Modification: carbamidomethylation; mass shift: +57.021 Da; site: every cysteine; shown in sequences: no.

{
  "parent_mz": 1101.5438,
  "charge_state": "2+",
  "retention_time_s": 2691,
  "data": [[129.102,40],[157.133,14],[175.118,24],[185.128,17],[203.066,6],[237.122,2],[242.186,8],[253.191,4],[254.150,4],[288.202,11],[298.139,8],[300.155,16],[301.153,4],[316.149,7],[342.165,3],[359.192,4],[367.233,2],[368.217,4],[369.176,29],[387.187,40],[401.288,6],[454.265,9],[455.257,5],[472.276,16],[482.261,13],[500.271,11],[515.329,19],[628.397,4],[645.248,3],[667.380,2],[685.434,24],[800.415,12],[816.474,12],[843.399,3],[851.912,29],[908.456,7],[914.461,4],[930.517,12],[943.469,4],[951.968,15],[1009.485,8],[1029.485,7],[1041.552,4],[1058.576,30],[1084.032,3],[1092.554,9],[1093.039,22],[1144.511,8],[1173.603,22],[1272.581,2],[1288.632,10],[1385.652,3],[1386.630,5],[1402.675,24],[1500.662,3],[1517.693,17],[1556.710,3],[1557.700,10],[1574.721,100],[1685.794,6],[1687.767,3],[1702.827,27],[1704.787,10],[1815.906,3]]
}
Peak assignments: y14 = 1574.721 | b4 = 387.187 | y9 = 1058.576 | b4-H2O = 369.176 | y15^2 = 851.912 | y15 = 1702.827 | y1 = 175.118 | y6 = 685.434 | y12 = 1402.675 | y10 = 1173.603 | prec-NH3^2 = 1093.039 | y4 = 515.329 | b2 = 185.128 | y13 = 1517.693 | a5 = 472.276 | b3 = 300.155 | y17^2 = 951.968 | a2 = 157.133 | b5-H2O = 482.261 | y7 = 816.474 | y8 = 930.517 | b8 = 800.415 | b5 = 500.271 | y2 = 288.202 | y11 = 1288.632 | y14-NH3 = 1557.700 | LK internal = 242.186 | LDS-H2O internal = 298.139 | b11 = 1144.511 | y18^2 = 1009.485 | b10 = 1029.485 | LDS internal = 316.149 | y16^2 = 908.456 | DS internal = 203.066 | y15-NH3 = 1685.794 | y3 = 401.288 | a4 = 359.192 | y9-NH3 = 1041.552 | b9 = 914.461 | KGD internal = 301.153 | y13-NH3 = 1500.662 | y15-NH3^2 = 843.399 | b16 = 1687.767 | y12-NH3 = 1385.652 | y14-H2O = 1556.710 | y16 = 1815.906 | b7-H2O = 667.380 | b12 = 1272.581
Sequence: ALDSLKGDNDDQNMGINILR
ID confidence: very high, 99%
Alternative assignments: nothing close
Modified residues: none | Formula: C90H152N28O34S | Error: -0.7 ppm | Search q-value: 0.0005 | Protein's organism: Legionella pneumophila | Order not fixed by the main ion series: A1-L2, G15-I16

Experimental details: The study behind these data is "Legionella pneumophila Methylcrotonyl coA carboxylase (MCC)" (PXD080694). Organisms in this study: Legionella pneumophila subsp. pneumophila and Legionella pneumophila subsp. pneumophila str. Philadelphia 1. Endogenous methylcrotonyl-CoA carboxylase from Legionella pneumophila was purified by affinity chromatography and resolved by SDS-PAGE. Excised gel bands were analysed by mass spectrometry to confirm the protein components identified in the cryo-EM structure. Sample details: strain: Philadelphia 1 (ATCC 33152); extract: StrepXT affinity purification, SDS-PAGE gel band. Protease for the digest: trypsin. For these measurements the instrument was Orbitrap Exploris 240.